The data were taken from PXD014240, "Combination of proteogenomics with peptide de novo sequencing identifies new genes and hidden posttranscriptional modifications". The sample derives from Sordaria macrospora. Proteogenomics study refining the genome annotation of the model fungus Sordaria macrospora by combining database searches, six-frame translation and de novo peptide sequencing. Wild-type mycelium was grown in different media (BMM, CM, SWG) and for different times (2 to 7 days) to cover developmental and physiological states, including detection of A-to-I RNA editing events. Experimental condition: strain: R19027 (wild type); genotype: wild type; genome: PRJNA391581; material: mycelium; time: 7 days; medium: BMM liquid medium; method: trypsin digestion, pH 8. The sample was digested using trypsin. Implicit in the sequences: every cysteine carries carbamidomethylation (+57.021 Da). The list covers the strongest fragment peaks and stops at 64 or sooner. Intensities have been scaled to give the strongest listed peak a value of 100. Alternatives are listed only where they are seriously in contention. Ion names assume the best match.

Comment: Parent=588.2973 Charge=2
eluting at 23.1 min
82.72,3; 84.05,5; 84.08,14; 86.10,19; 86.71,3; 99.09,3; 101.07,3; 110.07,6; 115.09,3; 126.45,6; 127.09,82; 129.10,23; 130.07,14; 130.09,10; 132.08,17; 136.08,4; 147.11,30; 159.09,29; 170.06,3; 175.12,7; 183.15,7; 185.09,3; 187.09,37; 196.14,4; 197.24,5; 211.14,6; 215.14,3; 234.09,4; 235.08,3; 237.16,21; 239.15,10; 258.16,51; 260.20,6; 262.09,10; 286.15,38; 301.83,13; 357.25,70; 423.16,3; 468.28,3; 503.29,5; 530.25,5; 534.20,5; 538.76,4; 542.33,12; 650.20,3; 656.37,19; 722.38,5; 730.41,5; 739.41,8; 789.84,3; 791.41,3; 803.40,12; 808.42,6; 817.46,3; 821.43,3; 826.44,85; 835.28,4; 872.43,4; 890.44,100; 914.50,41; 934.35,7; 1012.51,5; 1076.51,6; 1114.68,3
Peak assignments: immonium Q-NH3 at 84.05, immonium K-NH3 at 84.08, immonium L/I at 86.10, immonium Q at 101.07, y1-H2O at 129.10, y1-NH3 at 130.09, y1 at 147.11, immonium W at 159.09, PL-CO internal at 183.15, PL internal at 211.14, M[+15.9949]N-CO internal at 234.09, SM[+15.9949] internal at 235.08, a2 at 258.16, y2 at 260.20, M[+15.9949]N internal at 262.09, b2 at 286.15, y3 at 357.25, y4-NH3 at 468.28, y9-NH3^2 at 530.25, y9^2 at 538.76, y5 at 542.33, y6 at 656.37, y7-CH4SO at 739.41, y7 at 803.40, y8-CH4SO at 826.44, y8-H2O at 872.43, y8 at 890.44, y9-CH4SO at 1012.51, y9 at 1076.51
Interpretation: VWSM[+15.9949]NGQPLK
Assignment confidence: very strong, 99%
Chemical formula: C52H82N14O15S
Theoretical neutral mass: 1174.5805 Da
Share of listed intensity explained: 63%
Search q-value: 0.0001
Protein match: TFIID subunit TAF5 NTD2 domain-containing protein (SMACR_04450, A0A8S8ZYJ8)
Location: 418-427
Species: Sordaria macrospora
Order not shown by the fragments: G6-Q7